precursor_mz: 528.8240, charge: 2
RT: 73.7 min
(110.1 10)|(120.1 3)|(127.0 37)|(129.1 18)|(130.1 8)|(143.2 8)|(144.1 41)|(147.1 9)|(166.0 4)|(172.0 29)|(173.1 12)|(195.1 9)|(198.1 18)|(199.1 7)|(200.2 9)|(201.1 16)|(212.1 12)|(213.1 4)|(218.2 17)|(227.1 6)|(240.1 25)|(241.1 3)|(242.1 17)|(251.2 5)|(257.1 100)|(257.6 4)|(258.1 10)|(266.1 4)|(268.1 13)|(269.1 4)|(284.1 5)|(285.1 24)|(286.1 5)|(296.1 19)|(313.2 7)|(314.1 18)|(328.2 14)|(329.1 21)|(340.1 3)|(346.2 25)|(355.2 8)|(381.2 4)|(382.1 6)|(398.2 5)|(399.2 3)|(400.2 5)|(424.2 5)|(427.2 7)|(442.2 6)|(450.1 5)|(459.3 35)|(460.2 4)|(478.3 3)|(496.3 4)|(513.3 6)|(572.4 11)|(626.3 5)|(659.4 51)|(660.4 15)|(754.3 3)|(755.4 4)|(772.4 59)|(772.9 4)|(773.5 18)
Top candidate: [Carbamidomethyl]-NLLSLLQAK
Match confidence: 80%
Observed mass: 1055.633 Da
Ion assignments: y1-H2O at 129.1 | a1 at 144.1 | y1 at 147.1 | b1 at 172.0 | y2-H2O at 200.2 | y2-NH3 at 201.1 | y2 at 218.2 | a2 at 257.1 | b2-NH3 at 268.1 | b2 at 285.1 | y3-H2O at 328.2 | y3-NH3 at 329.1 | y3 at 346.2 | b3-NH3 at 381.2 | b3 at 398.2 | y4-NH3 at 442.2 | y4 at 459.3 | y4 13C at 460.2 | y5 at 572.4 | y6 at 659.4 | y6 13C at 660.4 | y7-NH3 at 755.4 | y7 at 772.4

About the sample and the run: Peptides were generated by digestion with trypsin. Ions fragmented via HCD. Expect fragment mass errors of up to 0.5 m/z.